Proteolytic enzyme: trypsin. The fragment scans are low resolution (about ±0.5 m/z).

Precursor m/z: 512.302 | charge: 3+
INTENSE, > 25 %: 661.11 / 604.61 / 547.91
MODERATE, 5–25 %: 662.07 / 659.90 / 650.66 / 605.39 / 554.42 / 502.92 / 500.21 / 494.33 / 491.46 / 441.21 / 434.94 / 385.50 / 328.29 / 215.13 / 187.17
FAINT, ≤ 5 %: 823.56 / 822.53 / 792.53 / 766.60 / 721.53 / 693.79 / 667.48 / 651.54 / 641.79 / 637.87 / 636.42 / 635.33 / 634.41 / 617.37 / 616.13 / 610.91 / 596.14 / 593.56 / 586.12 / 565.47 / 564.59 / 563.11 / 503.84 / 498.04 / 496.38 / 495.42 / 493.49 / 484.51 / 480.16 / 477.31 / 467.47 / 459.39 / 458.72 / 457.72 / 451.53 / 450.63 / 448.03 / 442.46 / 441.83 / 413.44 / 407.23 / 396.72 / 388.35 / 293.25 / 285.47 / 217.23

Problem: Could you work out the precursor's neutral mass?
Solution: Applying (m/z − 1.00728) × 3 yields 1533.884 Da.

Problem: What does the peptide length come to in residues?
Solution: Length: 13 residues.

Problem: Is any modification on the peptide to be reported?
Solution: Modifications to report: none.

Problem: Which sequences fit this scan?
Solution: DVLLLLVEQHLSR, probability 98%

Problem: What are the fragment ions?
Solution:
ion	m/z
y6^2	385.50
y7^2 +V	434.94
y8^2 +L	491.46
y9^2 +L	547.91
y10^2 +L	604.61
y11^2 +L	661.11
b2 +DV	215.13
b3 +L	328.29
b5 +LL	554.42
b6 +L	667.48
b7 +V	766.60
y4-18	494.33
a2	187.17
b4 or y11^3	441.21
y4-18 13C	495.42

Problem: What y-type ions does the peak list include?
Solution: y6, y7, y8, y9, y10 and y11.